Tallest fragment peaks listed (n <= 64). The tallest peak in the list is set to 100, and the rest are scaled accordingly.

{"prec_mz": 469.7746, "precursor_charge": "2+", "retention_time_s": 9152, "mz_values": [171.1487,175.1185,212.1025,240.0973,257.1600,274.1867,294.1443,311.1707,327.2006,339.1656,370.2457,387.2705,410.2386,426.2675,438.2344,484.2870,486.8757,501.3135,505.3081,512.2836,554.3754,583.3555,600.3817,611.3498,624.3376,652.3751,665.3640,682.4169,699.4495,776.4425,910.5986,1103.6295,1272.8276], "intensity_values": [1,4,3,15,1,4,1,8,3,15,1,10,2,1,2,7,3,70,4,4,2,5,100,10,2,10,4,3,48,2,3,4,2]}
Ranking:
1) [Gln->pyro-Glu]-QQVVNLVR - very high, 99%
Molecular formula: C41H71N13O12
Theoretical neutral mass: 937.5345 Da
Precursor error: +0.1 ppm
Bonds covered: 6 of 7
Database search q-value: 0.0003
Protein: arginine--tRNA ligase (LOC112288833, A0A2K1JSZ7)
Protein's organism: Physcomitrium patens
Order not fixed by the main ion series: Q1-Q2
Interpreted peaks: y5 (600.3817), y4 (501.3135), y6 (699.4495), b3 (339.1656), b2 (240.0973), y3 (387.2705), a3 (311.1707), y4-NH3 (484.2870), y5-NH3 (583.3555), y1 (175.1185), b6 (665.3640), y2 (274.1867), internal QVV (327.2006), y6-NH3 (682.4169), a2 (212.1025), b4 (438.2344), a4 (410.2386), y2-NH3 (257.1600), y3-NH3 (370.2457), internal VVNL (426.2675)

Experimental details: Source organism: Physcomitrium patens. enzyme=trypsin. Instrument = LTQ Orbitrap Velos.